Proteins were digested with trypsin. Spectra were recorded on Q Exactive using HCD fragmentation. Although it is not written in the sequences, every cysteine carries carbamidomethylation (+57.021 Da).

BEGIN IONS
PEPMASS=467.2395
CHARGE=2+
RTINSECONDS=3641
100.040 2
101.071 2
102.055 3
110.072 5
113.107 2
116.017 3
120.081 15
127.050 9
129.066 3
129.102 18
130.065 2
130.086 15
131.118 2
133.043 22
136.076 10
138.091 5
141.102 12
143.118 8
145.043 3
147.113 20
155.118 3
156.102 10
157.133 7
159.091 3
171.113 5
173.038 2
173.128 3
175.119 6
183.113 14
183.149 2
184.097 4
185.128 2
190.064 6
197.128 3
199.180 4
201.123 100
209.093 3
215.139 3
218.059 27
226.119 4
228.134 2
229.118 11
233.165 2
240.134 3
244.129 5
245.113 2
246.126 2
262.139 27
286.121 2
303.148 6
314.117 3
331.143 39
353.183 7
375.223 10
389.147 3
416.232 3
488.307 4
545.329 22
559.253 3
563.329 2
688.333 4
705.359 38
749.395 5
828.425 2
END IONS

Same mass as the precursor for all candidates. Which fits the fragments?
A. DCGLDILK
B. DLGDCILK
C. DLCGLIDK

C: DLCGLIDK.

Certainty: 99%
Assigned peaks: 129.10 -> y1-H2O, 130.09 -> y1-NH3, 133.04 -> Imm-C(cam), 143.12 -> int(GL-CO), 147.11 -> y1, 171.11 -> int(GL), 190.06 -> int(CG-CO), 201.12 -> a2, 218.06 -> int(CG), 229.12 -> b2, 244.13 -> y2-H2O, 245.11 -> y2-NH3, 262.14 -> y2, 331.14 -> int(LCG), 353.18 -> y6++, 375.22 -> y3, 389.15 -> b3, 488.31 -> y4, 545.33 -> y5, 559.25 -> b5, 688.33 -> y6-NH3, 705.36 -> y6